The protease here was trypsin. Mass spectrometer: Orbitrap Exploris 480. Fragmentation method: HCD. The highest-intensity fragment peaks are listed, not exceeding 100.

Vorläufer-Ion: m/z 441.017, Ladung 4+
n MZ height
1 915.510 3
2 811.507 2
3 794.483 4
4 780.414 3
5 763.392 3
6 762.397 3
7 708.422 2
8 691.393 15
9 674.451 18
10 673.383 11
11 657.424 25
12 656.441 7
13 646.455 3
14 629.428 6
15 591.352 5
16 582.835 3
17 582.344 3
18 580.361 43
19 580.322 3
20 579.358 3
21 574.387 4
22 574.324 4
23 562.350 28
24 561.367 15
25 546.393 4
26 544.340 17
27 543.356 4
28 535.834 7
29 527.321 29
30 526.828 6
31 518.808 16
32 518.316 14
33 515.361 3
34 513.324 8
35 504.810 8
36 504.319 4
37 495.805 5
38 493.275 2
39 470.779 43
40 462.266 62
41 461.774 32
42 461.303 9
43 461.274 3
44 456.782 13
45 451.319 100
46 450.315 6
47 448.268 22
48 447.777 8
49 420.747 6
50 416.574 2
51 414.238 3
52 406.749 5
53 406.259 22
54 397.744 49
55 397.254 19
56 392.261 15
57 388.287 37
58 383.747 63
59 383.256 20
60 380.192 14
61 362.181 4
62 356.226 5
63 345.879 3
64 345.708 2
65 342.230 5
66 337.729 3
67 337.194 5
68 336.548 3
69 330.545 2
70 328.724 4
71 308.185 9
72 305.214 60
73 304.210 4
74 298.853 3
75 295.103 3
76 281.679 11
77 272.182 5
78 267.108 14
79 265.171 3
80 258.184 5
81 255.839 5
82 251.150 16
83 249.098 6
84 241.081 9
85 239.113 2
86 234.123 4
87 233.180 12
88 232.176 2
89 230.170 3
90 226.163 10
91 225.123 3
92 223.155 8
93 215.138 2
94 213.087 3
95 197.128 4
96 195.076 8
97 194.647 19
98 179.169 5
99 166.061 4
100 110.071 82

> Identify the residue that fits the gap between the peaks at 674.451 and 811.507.
Gap of 137.056 observed, consistent with residue mass 137.059 for histidine (H).

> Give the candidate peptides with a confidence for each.
QK(tmtpro)LHELQEK(tmtpro) (0.99)

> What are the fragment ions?
110.07 (Imm-H), 223.16 (internal LH-CO), 226.16 (y1²⁺), 239.11 (internal HE-CO), 249.10 (internal HE-H2O), 251.15 (internal LH), 267.11 (internal HE), 272.18 (b2-H2O²⁺), 281.68 (y2-H2O²⁺), 305.21 (cleaved tag), 328.72 (b3-H2O²⁺), 337.73 (b3²⁺), 345.71 (y3-H2O²⁺), 362.18 (internal LHE-H2O), 380.19 (internal LHE), 397.25 (b4-H2O²⁺), 397.74 (b4-NH3²⁺), 406.26 (b4²⁺), 451.32 (y1), 461.77 (b5-H2O²⁺), 462.27 (b5-NH3²⁺), 470.78 (b5²⁺), 493.28 (internal LHEL), 518.32 (b6-H2O²⁺), 518.81 (b6-NH3²⁺), 527.32 (b6²⁺), 543.36 (b2-H2O), 544.34 (b2-NH3), 546.39 (internal K(tmtpro)L), 561.37 (b2), 562.35 (y2-H2O), 580.36 (y2), 582.34 (b7-H2O²⁺), 582.84 (b7-NH3²⁺), 591.35 (b7²⁺), 646.46 (a3), 656.44 (b3-H2O), 657.42 (b3-NH3), 674.45 (b3), 691.39 (y3-NH3), 708.42 (y3), 794.48 (b4-NH3), 811.51 (b4)